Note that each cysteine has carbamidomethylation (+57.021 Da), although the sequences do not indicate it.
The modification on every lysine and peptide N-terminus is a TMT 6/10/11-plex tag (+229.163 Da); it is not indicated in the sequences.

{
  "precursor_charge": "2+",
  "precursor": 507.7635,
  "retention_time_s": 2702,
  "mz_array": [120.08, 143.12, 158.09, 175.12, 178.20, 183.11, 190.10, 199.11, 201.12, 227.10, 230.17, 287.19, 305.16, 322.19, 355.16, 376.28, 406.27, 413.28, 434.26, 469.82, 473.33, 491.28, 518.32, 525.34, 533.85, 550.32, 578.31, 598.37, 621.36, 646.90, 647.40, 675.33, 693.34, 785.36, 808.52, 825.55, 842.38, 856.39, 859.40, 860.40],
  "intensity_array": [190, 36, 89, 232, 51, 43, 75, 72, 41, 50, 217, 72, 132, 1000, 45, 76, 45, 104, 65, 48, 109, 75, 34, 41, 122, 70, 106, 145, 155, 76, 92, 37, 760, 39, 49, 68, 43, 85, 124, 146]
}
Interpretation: GFGSDFR, probability 0.99
Monoisotopic mass: 1013.5133 Da; Precursor error: -0.9 ppm; Intensity explained: 61%; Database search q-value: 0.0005; From protein: Beta-hexosaminidase subunit beta (Hexb, P20060); Protein positions: 354-360
Fragment matches:
120.08	imm F
158.09	y1-NH3
175.12	y1
230.17	whole tag
287.19	b1
305.16	y2-NH3
322.19	y2
406.27	a2
434.26	b2
491.28	b3
550.32	a4
578.31	b4
675.33	b5-H2O
693.34	b5

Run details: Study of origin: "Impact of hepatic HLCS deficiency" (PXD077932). Sampled organism(s): Mus musculus. The sample: run type: fraction series; material: liver; genotype: Hlcs floxed; time: 24 h fasted; tmt mix: eGFP-injected control and iCre-injected Hlcs liver knockout; fraction: 14. Proteolytic enzyme: trypsin. Instrument used: Orbitrap Fusion Lumos. Fragmentation used: HCD.